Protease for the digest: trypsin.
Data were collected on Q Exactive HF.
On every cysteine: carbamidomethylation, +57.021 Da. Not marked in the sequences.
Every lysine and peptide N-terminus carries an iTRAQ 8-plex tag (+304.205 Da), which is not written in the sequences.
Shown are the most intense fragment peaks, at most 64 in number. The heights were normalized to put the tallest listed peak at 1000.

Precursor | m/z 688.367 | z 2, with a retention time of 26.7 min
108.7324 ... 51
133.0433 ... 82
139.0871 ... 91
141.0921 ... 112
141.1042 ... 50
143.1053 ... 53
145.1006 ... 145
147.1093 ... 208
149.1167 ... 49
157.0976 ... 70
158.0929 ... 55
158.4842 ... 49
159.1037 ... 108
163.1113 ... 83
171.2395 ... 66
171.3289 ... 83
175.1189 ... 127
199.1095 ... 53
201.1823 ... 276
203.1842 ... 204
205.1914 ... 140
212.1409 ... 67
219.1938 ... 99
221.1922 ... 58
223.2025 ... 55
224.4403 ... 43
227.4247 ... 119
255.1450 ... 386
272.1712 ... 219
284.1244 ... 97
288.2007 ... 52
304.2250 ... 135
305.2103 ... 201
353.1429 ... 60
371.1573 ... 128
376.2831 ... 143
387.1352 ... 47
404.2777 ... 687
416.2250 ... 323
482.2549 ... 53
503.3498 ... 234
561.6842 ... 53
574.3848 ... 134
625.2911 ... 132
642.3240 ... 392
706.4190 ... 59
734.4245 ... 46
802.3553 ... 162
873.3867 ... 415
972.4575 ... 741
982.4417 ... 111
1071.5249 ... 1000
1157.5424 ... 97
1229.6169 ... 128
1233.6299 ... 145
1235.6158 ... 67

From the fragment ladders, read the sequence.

Precursor m/z 688.367, charge 2+, neutral mass 1374.719 Da.

y series, read from the C-terminus, starting from water plus a proton (19.018):
y1 175.1189: +156.1011 = R
y2 272.1712: +97.0523 = P
y4 416.2250: +144.0538 = a gap (could be G + S, in either order)
y6 642.3240: +226.0990 = a gap (could be E + P, in either order)
y7 802.3553: +160.0313 = C(+57.02)
y8 873.3867: +71.0314 = A
y9 972.4575: +99.0708 = V
MH+ exceeds the last y ion by 403.27, corresponding to V with the terminal +304.21

For the b series, read from the N-terminus and start from a proton (1.007):
b1 404.2777: +403.2704 = V with the terminal +304.21
b2 503.3498: +99.0721 = V
b3 574.3848: +71.0350 = A
b4 734.4245: +160.0397 = C(+57.02)

Reading, N- to C-terminus: VVAC[226.0990 Da][144.0538 Da]PR (unresolved stretches are given as masses).

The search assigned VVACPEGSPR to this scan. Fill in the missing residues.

- PE: calculated 226.095, observed 226.0990
- GS: calculated 144.053, observed 144.0538
Peptide mass: 1374.723 Da (calculated).

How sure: 0.99
Peak assignments: 175.1189 = y1 | 272.1712 = y2 | 416.2250 = y4 | 642.3240 = y6 | 802.3553 = y7 | 873.3867 = y8 | 972.4575 = y9 | 404.2777 = b1 | 503.3498 = b2 | 574.3848 = b3 | 734.4245 = b4 | 158.0929 = y1-NH3 | 255.1450 = y2-NH3 | 625.2911 = y6-NH3 | 376.2831 = a1 | 706.4190 = a4 | 284.1244 = PEG internal | 371.1573 = PEGS internal | 387.1352 = CPE internal | 133.0433 = Imm-C(cam) | 305.2103 = tag ion